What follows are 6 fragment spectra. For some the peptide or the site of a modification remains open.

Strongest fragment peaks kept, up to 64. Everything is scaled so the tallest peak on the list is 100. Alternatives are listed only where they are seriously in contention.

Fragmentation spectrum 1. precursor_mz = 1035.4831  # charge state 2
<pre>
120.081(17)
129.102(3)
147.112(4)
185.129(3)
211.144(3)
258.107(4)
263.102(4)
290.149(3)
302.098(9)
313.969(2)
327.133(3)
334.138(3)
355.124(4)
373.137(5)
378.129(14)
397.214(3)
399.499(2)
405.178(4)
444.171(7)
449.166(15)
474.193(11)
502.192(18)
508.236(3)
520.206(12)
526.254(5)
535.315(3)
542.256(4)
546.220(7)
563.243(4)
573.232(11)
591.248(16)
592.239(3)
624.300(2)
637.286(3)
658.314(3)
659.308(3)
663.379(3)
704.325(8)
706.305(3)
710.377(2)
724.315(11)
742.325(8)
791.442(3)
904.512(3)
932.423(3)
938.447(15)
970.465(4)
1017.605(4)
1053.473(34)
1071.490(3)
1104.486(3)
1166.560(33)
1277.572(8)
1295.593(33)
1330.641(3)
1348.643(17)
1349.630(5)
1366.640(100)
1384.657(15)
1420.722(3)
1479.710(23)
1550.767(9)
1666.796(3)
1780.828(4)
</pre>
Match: no confident match

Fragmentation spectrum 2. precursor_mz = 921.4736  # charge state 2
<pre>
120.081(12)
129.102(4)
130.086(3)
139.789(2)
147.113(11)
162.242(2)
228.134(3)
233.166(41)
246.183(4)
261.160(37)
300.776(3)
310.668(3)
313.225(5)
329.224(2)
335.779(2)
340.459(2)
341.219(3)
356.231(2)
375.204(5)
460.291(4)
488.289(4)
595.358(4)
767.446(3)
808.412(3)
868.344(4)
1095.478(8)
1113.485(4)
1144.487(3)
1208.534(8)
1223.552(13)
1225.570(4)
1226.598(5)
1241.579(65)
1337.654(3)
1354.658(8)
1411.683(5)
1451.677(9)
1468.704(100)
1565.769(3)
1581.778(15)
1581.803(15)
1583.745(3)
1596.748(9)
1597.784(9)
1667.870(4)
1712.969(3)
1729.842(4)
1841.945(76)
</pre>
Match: IFIGGLPNYLNEDQVK + a sodium ion in place of a proton (+21.982 Da) (site open) [40%]; or something else [60%]
Fragment ions: y1+ +K at 147.113 | y2+ +V at 246.183 | y10+ at 1241.579 | y11+ +L at 1354.658 | y12+ +G at 1411.683 | y14+ +IG at 1581.778 | b2+ +IF at 261.160 | b5+ +IGG at 488.289 | b13+ at 1468.704 | b14+ +Q at 1596.748 | y1-H2O+ at 129.102 | y1-NH3+ at 130.086 | y10-H2O+ at 1223.552 | y11-NH3+ at 1337.654 | b3-H2O+ at 356.231 | b13-NH3+ at 1451.677 | a2+ at 233.166 | a5+ at 460.291 | parent+ at 1841.945 | int. LN at 228.134 | int. IGGL at 341.219 | int. FIGG at 375.204 | immonium F at 120.081

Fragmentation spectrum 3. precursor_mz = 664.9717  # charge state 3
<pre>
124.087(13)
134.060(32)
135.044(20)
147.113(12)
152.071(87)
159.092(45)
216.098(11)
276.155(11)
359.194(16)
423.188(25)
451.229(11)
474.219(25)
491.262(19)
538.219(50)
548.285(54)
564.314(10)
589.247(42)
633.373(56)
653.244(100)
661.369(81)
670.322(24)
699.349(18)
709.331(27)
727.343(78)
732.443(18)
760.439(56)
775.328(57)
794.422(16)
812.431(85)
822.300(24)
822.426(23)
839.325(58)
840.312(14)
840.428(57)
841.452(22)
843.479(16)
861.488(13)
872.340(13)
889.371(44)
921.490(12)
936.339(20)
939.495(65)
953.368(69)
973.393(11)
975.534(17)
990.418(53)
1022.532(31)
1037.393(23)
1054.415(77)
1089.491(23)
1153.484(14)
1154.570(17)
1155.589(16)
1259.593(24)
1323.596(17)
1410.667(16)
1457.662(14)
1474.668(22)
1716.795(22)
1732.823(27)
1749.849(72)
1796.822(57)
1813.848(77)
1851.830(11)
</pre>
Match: YP(ox)IEHGIITNWDDM(ox)EK [65%]; or YPIEH(ox)GIITNWDDM(ox)EK [5%]; or something else [30%]
Fragment ions, assuming the first: y1+ +K at 147.113 | y2+ +E at 276.155 | y3+ +M(ox) at 423.188 | y4+ +D at 538.219 | y5+ +D at 653.244 | y6+ +W at 839.325 | y7+ +N at 953.368 | y8+ +T at 1054.415 | y12+ at 1474.668 | y14+ +IE at 1716.795 | b8+ at 939.495 | y3-CH4SO+ at 359.194 | y4-CH4SO+ at 474.219 | y5-CH4SO+ at 589.247 | y6-CH4SO+ at 775.328 | y6-NH3+ at 822.300 | y7-CH4SO+ at 889.371 | y7-NH3+ at 936.339 | y8-CH4SO+ at 990.418 | y8-NH3+ at 1037.393 | y12-CH4SO+ at 1410.667 | b8-H2O+ at 921.490 | b9-H2O+ at 1022.532 | immonium W at 159.092

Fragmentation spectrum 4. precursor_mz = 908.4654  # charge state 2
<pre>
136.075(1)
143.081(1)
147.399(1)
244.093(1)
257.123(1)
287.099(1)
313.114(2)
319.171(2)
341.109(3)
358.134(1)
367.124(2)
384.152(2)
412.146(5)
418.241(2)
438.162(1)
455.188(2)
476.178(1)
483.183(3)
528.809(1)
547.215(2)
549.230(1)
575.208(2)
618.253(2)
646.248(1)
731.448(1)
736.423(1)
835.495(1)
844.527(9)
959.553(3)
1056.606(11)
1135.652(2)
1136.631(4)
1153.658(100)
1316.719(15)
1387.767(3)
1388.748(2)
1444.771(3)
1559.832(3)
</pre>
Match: AANN(deam)GAYPPDLSLIVSGR [95%]
Precursor mass error: -0.0 ppm | Intensity explained: 87% | Backbone bonds with an ion: 12 of 17 | Order not shown by the fragments: S12-I14, S16-R18
Fragment ions: y3+ +SGR at 319.171 | y4+ +V at 418.241 | y7+ +SLI at 731.448 | y8+ +L at 844.527 | y9+ +D at 959.553 | y10+ +P at 1056.606 | y10++ at 528.809 | y11+ +P at 1153.658 | y12+ +Y at 1316.719 | y13+ +A at 1387.767 | y14+ +G at 1444.771 | y15+ +N(deam) at 1559.832 | b2+ +AA at 143.081 | b3+ +N at 257.123 | y11-H2O+ at 1135.652 | y11-NH3+ at 1136.631 | b5-NH3+ at 412.146 | b6-NH3+ at 483.183 | b7-NH3+ at 646.248 | int. N(deam)GA at 244.093 | int. NN(deam)G at 287.099 | int. ANN(deam)G at 358.134 | immonium Y at 136.075

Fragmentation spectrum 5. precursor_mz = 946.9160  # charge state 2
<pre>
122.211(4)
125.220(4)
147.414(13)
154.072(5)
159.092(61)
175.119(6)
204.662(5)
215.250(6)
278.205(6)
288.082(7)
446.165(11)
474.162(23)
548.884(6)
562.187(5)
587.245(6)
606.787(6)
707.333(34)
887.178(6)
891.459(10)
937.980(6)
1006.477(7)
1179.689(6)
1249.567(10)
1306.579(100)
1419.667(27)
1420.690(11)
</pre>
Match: (fo)-GSDWLGDQDAIHYMTR [75%]; or GS(fo)DWLGDQDAIHYMTR [15%]; or something else [10%]
Fragment ions, assuming the first: y1+ +R at 175.119 | y5+ at 707.333 | y8+ +DAI at 1006.477 | y10+ +DQ at 1249.567 | y11+ +G at 1306.579 | y12+ +L at 1419.667 | b3+ +(fo)-GSD at 288.082 | b4+ +W at 474.162 | b5+ +L at 587.245 | a4+ at 446.165 | immonium W at 159.092

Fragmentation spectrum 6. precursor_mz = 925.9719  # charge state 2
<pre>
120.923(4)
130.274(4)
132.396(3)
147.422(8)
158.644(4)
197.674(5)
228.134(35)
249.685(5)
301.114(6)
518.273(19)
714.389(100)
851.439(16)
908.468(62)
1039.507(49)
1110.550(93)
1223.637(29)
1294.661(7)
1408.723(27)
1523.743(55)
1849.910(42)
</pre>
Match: LNVN(deam)GGAIAMGHPVGASGAR with an M+1 precursor [90%]
Intensity explained: 87% | Backbone bonds with an ion: 11 of 19 | Order not shown by the fragments: L1-N2, P13-V14, G15-R20
Fragment ions: y6+ at 518.273 | y8+ +PV at 714.389 | y9+ +H at 851.439 | y10+ +G at 908.468 | y11+ +M at 1039.507 | y12+ +A at 1110.550 | y13+ +I at 1223.637 | y14+ +A at 1294.661 | y16+ +GG at 1408.723 | y17+ +N(deam) at 1523.743 | b2+ +LN at 228.134 | int. N(deam)GGA at 301.114

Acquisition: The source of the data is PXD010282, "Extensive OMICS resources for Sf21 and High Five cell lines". The study covers Spodoptera frugiperda and Trichoplusia ni. The protease used was trypsin. Fragment m/z values are singly charged equivalents where a charge could be assigned, and as recorded otherwise.